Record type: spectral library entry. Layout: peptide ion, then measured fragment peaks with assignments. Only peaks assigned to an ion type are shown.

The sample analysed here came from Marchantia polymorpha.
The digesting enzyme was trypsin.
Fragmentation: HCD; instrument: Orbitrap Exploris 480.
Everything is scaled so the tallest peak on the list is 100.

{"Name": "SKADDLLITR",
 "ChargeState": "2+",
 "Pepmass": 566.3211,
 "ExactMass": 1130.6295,
 "MZ": [175.119, 198.122, 199.108, 216.133, 259.140, 269.161, 276.166, 287.170, 302.097, 344.144, 389.250, 402.198, 415.182, 502.334, 522.805, 615.417, 730.444, 845.471, 916.508],
 "int": [10, 4, 5, 23, 4, 5, 4, 7, 2, 6, 5, 3, 6, 10, 8, 22, 19, 32, 100],
 "assignment": ["y_1", "b_2-H2O", "b_2-NH3", "b_2", "y_2-NH3", "b_3-H2O", "y_2", "b_3", "internal ADD", "internal DDL", "y_3", "b_4", "internal ADDL", "y_4", "y_9++", "y_5", "y_6", "y_7", "y_8"]}
How sure: very high

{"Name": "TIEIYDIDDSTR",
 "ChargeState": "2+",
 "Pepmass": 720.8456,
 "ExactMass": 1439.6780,
 "MZ": [136.075, 175.119, 187.144, 197.128, 215.139, 225.123, 243.133, 279.097, 326.171, 344.181, 346.173, 356.218, 363.198, 392.180, 457.265, 478.225, 521.222, 576.224, 593.251, 706.335, 804.338, 821.362, 966.416, 967.402, 984.425, 1097.509, 1208.542, 1226.551],
 "int": [12, 7, 100, 5, 49, 1, 6, 3, 2, 31, 1, 1, 15, 1, 2, 15, 2, 1, 12, 24, 1, 28, 2, 1, 53, 25, 9, 41],
 "assignment": ["imm Y", "y_1", "a_2", "b_2-H2O", "b_2", "internal IE-H2O", "internal IE", "internal YD", "b_3-H2O", "b_3", "y_3-NH3", "internal IEI", "y_3", "internal IYD", "b_4", "y_4", "internal EIYD", "y_5-NH3", "y_5", "y_6", "y_7-NH3", "y_7", "y_8-H2O", "y_8-NH3", "y_8", "y_9", "y_10-H2O", "y_10"]}
How sure: very high

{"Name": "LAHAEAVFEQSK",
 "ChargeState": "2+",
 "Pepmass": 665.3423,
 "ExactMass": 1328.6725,
 "MZ": [120.081, 129.102, 130.086, 147.113, 157.133, 181.108, 209.103, 216.134, 234.144, 272.123, 277.118, 280.140, 300.155, 304.176, 320.135, 322.187, 338.145, 344.192, 345.176, 362.203, 365.228, 393.223, 405.176, 409.182, 473.234, 491.245, 522.266, 564.272, 573.281, 593.302, 608.800, 638.313, 692.371, 737.381, 808.418, 839.439, 919.450, 937.461, 968.484, 1008.497, 1145.558],
 "int": [16, 28, 17, 22, 11, 22, 72, 12, 48, 10, 13, 9, 7, 17, 8, 84, 12, 17, 27, 23, 8, 20, 9, 15, 8, 23, 17, 7, 100, 29, 14, 38, 33, 20, 35, 17, 9, 58, 13, 89, 11],
 "assignment": ["imm F", "y_1-H2O", "y_1-NH3", "y_1", "a_2", "internal AH-CO", "internal AH", "y_2-H2O", "y_2", "internal AEA", "internal FE", "internal AHA", "internal EAV", "b_3-H2O", "internal HAE-H2O", "b_3", "internal HAE", "y_3-H2O", "y_3-NH3", "y_3", "a_4", "b_4", "internal FEQ", "internal AHAE", "y_4-H2O", "y_4", "b_5", "y_10-H2O++", "y_10++", "b_6", "y_11++", "y_5", "b_7", "y_6", "y_7", "b_8", "y_8-H2O", "y_8", "b_9", "y_9", "y_10"]}
How sure: very high